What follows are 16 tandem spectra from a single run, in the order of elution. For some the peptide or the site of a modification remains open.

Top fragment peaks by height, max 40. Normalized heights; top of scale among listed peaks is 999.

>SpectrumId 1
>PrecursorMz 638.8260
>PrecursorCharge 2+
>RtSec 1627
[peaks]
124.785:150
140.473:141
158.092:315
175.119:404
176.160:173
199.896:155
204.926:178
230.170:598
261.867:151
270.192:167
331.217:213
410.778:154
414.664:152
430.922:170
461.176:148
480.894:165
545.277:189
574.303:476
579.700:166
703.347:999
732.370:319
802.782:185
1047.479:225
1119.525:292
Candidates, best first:
* (+229.16)-TQDGTAQGNR (prob. 65%)
Neutral mass: 1275.637 Da
Marked peaks:
175.12  y1
545.28  y5
703.35  y7
331.22  b1
574.30  b3
732.37  b5
158.09  y1-NH3
230.17  cleaved tag

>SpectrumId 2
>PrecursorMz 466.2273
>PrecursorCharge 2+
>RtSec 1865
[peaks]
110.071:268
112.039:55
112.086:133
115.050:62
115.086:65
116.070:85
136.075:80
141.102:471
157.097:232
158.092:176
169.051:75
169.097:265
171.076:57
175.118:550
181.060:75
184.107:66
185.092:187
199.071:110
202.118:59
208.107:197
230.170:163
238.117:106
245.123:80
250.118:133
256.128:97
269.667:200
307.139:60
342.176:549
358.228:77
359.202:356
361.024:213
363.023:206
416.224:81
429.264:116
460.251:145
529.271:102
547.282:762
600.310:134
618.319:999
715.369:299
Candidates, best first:
* (+42.01)-SSPASTPSR (prob. 95%)
Calculated mass: 930.4407 Da | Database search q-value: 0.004 | Protein's organism: Homo sapiens | Neutral mass: 930.440 Da
Marked peaks:
175.12  y1
359.20  y3
460.25  y4
547.28  y5
618.32  y6
715.37  y7
158.09  y1-NH3
245.12  y2-NH3
342.18  y3-NH3
529.27  y5-H2O
600.31  y6-H2O
199.07  b2-H2O
141.10  PA-CO internal
157.10  SP-CO internal
169.10  PA internal
185.09  SP internal
238.12  SPA-H2O internal
256.13  SPA internal
112.09  Imm-R-NH3

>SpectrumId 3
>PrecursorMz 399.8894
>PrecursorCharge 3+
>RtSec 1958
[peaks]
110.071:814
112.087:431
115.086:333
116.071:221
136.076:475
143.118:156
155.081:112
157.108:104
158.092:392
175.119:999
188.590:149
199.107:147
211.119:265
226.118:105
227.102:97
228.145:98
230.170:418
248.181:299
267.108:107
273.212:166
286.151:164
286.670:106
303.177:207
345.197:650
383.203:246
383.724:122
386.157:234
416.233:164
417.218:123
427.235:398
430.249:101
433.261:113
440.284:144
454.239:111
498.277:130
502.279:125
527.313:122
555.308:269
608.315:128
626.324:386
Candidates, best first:
* (+229.16)-DSPPGSPRR (prob. 60%)
Neutral mass: 1196.646 Da
Marked peaks:
175.12  y1
286.67  y5 2+
383.72  y7 2+
427.24  y8 2+
345.20  b1
626.32  b4
157.11  y1-H2O
158.09  y1-NH3
498.28  y4-NH3
555.31  y5-NH3
608.32  b4-H2O
112.09  Imm-R-NH3
230.17  cleaved tag

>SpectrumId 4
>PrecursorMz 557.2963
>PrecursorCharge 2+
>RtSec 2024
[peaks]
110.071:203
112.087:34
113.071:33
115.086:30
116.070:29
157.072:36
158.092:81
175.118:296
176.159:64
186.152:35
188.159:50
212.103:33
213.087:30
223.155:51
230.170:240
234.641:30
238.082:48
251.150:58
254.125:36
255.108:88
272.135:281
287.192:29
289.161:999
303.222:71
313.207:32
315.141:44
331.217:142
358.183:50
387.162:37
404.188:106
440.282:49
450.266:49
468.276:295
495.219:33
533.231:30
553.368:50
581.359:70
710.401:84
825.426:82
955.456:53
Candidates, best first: unassigned
Neutral mass: 1112.578 Da

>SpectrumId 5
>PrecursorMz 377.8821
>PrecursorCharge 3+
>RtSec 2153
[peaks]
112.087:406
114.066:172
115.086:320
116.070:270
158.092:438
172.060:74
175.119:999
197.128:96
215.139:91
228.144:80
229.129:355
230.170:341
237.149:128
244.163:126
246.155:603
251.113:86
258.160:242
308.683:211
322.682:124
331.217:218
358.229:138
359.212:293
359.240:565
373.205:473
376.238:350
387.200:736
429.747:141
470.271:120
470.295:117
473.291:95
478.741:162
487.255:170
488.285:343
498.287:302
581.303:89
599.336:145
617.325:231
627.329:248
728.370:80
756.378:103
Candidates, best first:
* (+229.16)-EREEIAR (prob. 95%)
Calculated mass: 1130.6247 Da | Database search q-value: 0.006 | Neutral mass: 1130.624 Da
Marked peaks:
175.12  y1
246.16  y2
359.24  y3
488.29  y4
617.33  y5
359.21  b1
258.16  b2 2+
322.68  b3 2+
387.20  b4 2+
158.09  y1-NH3
228.14  y2-H2O
229.13  y2-NH3
470.27  y4-H2O
498.29  b2-NH3
627.33  b3-NH3
756.38  b4-NH3
331.22  a1
112.09  Imm-R-NH3
230.17  cleaved tag

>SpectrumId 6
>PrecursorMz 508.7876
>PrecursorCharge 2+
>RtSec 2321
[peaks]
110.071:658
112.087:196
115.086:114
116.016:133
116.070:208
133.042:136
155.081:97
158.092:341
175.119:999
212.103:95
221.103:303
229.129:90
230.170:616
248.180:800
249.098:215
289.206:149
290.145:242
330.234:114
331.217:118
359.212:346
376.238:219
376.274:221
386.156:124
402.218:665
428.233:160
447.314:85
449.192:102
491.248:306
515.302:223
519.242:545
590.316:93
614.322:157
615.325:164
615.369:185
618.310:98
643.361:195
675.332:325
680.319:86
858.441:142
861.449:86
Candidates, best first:
* (+229.16)-GDIQQAR (prob. 55%)
Neutral mass: 1015.561 Da
Marked peaks:
175.12  y1
402.22  b2
515.30  b3
643.36  b4
158.09  y1-NH3
229.13  y2-NH3
615.37  a4
112.09  Imm-R-NH3
230.17  cleaved tag

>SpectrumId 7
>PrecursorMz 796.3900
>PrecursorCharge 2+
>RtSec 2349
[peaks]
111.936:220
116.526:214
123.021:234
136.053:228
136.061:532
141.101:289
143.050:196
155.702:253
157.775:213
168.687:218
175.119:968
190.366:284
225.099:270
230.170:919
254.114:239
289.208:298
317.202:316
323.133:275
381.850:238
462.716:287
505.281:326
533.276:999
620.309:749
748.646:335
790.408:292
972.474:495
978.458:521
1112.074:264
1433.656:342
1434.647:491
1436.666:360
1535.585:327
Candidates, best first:
* (+229.16)-SSESPSSSPSSPAR (prob. 70%)
Neutral mass: 1590.765 Da
Marked peaks:
175.12  y1
972.47  y10
317.20  b1
533.28  b3
620.31  b4
978.46  b8
289.21  a1
505.28  a3
230.17  cleaved tag

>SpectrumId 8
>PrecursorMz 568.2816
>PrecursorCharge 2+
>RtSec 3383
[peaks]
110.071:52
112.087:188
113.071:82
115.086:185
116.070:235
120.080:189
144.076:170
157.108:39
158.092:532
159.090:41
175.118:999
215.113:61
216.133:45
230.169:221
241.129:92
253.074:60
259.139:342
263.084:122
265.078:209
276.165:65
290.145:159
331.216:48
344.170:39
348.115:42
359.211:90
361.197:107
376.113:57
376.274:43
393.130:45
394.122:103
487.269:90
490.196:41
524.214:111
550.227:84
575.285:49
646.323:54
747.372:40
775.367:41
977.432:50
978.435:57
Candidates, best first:
* (+229.16)-EESAEWR (prob. 80%)
Neutral mass: 1134.549 Da
Marked peaks:
175.12  y1
361.20  y2
359.21  b1
575.29  b3
646.32  b4
775.37  b5
157.11  y1-H2O
158.09  y1-NH3
344.17  y2-NH3
331.22  a1
747.37  a5
112.09  Imm-R-NH3
159.09  Imm-W
230.17  cleaved tag

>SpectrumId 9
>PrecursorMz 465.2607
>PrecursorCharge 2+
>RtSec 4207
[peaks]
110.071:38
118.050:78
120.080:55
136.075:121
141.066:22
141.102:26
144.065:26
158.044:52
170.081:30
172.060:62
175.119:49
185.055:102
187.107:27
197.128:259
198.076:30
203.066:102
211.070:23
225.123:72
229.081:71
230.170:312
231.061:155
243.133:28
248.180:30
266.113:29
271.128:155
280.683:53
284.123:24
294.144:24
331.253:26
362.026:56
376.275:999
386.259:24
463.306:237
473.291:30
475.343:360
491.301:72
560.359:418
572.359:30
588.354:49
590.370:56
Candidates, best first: no confident match
Neutral mass: 928.507 Da

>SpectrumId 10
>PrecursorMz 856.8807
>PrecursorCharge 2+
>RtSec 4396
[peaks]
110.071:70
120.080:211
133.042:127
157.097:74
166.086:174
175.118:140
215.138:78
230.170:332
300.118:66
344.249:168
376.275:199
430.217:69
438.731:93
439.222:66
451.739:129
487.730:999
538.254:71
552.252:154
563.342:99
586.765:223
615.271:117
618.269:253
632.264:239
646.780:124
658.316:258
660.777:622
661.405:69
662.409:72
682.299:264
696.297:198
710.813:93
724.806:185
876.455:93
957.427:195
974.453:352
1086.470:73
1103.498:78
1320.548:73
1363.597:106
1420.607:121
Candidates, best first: none found
Neutral mass: 1711.747 Da

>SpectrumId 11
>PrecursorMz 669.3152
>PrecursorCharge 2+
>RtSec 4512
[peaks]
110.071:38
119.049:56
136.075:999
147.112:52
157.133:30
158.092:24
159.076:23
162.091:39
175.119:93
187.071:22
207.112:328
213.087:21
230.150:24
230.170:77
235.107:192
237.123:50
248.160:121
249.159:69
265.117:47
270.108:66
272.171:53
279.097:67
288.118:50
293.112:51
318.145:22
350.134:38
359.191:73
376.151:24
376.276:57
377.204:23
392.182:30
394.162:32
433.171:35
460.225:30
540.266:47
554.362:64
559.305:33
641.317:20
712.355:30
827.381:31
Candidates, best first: unassigned
Neutral mass: 1336.616 Da

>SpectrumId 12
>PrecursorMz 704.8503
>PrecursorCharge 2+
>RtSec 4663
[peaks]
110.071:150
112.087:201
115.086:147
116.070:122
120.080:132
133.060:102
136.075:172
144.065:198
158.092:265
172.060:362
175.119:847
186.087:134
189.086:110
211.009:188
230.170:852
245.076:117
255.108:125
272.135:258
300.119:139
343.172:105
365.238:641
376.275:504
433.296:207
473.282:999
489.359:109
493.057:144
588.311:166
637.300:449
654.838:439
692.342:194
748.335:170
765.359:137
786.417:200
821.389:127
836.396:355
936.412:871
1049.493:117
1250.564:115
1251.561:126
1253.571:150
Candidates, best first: unidentified
Neutral mass: 1407.686 Da

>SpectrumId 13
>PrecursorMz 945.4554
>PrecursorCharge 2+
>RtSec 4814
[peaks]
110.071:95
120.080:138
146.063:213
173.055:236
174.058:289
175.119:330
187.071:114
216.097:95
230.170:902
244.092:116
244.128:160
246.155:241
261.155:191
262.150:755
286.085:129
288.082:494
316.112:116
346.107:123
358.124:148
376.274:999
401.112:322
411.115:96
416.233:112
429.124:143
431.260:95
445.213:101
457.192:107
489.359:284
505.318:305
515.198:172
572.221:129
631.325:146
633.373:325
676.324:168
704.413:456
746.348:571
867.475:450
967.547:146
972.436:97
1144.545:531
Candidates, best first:
* (+229.16)-GEGGTDPELEGELDSR (prob. 80%)
Neutral mass: 1888.896 Da
Marked peaks:
175.12  y1
262.15  y2
676.32  y6
1144.55  y10
416.23  b2
631.33  b5
746.35  b6
972.44  b8
216.10  GGT internal
244.09  EGG internal
316.11  EGE internal
230.17  cleaved tag

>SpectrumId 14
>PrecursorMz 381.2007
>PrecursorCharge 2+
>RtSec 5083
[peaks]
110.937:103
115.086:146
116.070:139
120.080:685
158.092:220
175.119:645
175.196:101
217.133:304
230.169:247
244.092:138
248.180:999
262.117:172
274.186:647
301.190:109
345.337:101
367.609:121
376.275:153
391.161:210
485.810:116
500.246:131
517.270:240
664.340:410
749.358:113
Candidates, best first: no confident match
Neutral mass: 760.387 Da

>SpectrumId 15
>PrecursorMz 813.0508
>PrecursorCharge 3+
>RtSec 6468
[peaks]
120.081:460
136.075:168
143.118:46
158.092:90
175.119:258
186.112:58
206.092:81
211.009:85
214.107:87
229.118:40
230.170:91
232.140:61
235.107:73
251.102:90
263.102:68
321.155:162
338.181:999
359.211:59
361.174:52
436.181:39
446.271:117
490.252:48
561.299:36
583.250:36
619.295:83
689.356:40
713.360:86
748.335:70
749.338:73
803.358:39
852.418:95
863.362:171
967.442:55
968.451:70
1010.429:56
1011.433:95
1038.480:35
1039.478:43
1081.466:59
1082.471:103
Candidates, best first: not identified
Neutral mass: 2436.131 Da

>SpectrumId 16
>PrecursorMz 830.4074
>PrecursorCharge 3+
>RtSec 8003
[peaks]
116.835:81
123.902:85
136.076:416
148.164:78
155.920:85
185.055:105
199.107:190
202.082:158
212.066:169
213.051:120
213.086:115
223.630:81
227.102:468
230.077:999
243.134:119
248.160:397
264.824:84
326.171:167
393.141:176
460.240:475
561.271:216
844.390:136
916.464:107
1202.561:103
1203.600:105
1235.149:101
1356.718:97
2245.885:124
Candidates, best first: no reliable match
Neutral mass: 2488.200 Da

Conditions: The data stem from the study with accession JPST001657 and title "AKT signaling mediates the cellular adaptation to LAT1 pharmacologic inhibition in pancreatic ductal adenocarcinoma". The sample comes from Homo sapiens. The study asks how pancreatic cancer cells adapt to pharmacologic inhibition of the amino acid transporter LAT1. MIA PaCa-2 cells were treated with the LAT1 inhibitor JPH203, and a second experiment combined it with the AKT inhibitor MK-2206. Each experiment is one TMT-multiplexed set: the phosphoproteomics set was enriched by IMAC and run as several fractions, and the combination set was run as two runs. Cell lysates digested, labelled with tandem mass tags, phosphopeptides enriched by immobilized metal affinity chromatography (stepwise elution fractions); LC-MS/MS on a Q Exactive with MS2-based TMT quantitation. The sample was digested using trypsin. The instrument used was Q Exactive.